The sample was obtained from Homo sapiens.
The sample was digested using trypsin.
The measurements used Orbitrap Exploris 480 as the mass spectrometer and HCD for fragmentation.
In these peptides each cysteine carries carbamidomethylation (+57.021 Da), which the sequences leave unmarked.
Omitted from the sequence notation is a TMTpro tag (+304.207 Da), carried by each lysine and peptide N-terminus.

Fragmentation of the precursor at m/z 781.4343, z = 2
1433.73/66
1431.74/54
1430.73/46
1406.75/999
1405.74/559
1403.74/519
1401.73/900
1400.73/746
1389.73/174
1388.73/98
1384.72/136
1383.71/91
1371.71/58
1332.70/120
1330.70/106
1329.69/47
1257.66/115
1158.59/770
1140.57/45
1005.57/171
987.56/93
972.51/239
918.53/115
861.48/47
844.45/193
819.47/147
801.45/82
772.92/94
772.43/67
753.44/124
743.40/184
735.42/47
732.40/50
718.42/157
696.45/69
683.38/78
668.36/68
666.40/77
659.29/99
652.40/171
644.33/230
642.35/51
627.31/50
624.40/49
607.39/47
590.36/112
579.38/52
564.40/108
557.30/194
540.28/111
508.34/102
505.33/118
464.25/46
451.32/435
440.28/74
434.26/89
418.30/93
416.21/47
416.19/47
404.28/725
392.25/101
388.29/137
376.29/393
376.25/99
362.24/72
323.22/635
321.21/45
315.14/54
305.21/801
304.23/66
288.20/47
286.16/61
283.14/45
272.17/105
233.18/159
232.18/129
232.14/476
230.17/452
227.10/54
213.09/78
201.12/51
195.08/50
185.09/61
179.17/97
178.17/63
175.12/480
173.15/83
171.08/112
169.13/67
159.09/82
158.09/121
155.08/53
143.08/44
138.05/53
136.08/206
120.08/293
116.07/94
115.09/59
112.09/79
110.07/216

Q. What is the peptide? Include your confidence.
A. VWQTVSPVEGR - 99%

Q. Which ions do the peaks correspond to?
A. 305.21 whole tag, 1158.59 y10, 404.28 b1, 175.12 y1, 232.14 y2, 376.29 a1, 972.51 y9, 644.33 y6, 557.30 y5, 844.45 y8, 743.40 y7, 1005.57 b6, 718.42 b3, 819.47 b4, 158.09 y1-NH3, 918.53 b5, 590.36 b2, 540.28 y5-NH3, 772.92 parent-NH3^2+, 987.56 b6-H2O, 159.09 immonium W, 801.45 b4-H2O, 112.09 immonium R-NH3, 772.43 parent-H2O^2+, 627.31 y6-NH3, 416.19 int WQT, 416.21 int QTVS, 1140.57 y10-H2O

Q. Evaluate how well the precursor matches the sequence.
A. The mass error is -2.8 ppm, as the calculated m/z is 781.4365.

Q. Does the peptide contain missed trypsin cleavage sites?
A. There are none.

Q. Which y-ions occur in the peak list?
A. y1, y2, y5, y6, y7, y8, y9 and y10.

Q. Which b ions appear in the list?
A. b1, b2, b3, b4, b5 and b6.